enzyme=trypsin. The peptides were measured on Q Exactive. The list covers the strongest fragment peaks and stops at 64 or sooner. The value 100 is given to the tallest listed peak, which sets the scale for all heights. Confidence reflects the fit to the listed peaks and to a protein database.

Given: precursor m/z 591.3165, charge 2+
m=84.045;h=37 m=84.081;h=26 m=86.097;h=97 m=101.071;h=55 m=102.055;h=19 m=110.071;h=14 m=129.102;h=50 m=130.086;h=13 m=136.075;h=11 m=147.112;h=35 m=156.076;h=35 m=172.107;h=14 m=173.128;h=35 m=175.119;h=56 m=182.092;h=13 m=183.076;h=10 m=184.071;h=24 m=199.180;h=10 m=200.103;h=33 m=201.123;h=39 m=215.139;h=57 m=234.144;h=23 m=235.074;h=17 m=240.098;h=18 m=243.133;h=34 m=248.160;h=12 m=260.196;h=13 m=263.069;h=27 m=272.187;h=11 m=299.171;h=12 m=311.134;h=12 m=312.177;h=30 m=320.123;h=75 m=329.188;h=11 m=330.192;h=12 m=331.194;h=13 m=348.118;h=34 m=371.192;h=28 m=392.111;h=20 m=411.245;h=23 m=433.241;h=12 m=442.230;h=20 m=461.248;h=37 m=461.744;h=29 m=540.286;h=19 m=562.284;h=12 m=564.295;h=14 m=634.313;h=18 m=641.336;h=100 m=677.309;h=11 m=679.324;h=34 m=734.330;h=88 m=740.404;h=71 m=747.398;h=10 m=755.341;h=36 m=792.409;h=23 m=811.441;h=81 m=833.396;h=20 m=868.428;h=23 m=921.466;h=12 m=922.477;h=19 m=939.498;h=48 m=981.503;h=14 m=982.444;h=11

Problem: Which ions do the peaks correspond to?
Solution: y5 641.336; immonium L/I 86.097; y7 811.441; y6 740.404; a2 215.139; y1 175.119; immonium Q 101.071; y8 939.498; int. VT 201.123; y8-H2O²⁺ 461.248; immonium E-H2O 84.045; int. VT-CO 173.128; b2 243.133; int. QA 200.103; y2 312.177; y8-NH3²⁺ 461.744; b3 371.192; y3 411.245; b4 442.230; y4 540.286; y8-NH3 922.477; immonium E 102.055; int. QA-CO 172.107; immonium H 110.071; int. QAV 299.171

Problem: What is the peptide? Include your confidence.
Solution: LEQAVTEVHR
Confidence: confident
Apparently also in the isolation window: M[Oxidation]DEIDASSATK (2+), giving y1 147.112; y2 248.160; b2 263.069; b3 392.111; y6 564.295; y7 679.324; y8 792.409